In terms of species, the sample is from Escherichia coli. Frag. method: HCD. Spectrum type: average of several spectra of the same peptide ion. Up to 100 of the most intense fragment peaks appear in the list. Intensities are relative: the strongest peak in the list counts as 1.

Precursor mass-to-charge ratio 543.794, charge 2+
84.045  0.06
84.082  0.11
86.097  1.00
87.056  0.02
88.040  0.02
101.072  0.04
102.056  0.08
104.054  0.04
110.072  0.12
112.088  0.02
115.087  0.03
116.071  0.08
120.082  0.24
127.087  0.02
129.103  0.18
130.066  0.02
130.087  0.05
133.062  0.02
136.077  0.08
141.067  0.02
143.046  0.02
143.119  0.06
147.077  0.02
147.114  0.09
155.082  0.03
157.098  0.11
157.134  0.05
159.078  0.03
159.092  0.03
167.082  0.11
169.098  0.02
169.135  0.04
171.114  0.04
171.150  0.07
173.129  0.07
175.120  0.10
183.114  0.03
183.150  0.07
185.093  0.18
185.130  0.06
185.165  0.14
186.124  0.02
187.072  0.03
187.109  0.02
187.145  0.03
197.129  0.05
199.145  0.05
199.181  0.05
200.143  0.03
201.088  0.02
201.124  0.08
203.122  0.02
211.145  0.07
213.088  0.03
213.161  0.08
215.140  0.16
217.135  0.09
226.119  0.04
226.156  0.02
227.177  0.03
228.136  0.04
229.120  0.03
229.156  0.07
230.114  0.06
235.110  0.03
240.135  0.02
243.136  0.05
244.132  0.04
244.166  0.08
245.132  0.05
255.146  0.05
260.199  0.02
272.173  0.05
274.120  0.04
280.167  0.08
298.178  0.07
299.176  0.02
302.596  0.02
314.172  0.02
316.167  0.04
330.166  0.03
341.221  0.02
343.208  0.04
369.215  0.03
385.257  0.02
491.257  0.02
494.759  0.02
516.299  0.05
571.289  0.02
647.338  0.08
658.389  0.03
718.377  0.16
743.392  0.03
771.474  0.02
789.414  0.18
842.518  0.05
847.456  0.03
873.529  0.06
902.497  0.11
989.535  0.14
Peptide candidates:
  PSLAAMMLPR (99%)
Modifications: none; Molecular formula: C47H83N13O12S2; Backbone bonds with an ion: 9 of 9; Protein: Deoxyuridine 5'-triphosphate nucleotidohydrolase (dut, P06968); Residues: 62-71; Protein's organism: Escherichia coli; Order not shown by the fragments: none
Identified fragments:
  86.097 imm L/I
  789.414 y7
  185.093 b2
  718.377 y6
  989.535 y9
  157.098 a2
  167.082 b2-H2O
  902.497 y8
  175.120 y1
  647.338 y5
  280.167 b3-H2O
  298.178 b3
  272.173 y2
  255.146 y2-NH3
  516.299 y4
  274.120 int. AAM
  104.054 imm M
  369.215 b4
  341.221 a4
  385.257 y3
  112.088 imm R-NH3
  299.176 b3 isotope
  571.289 b6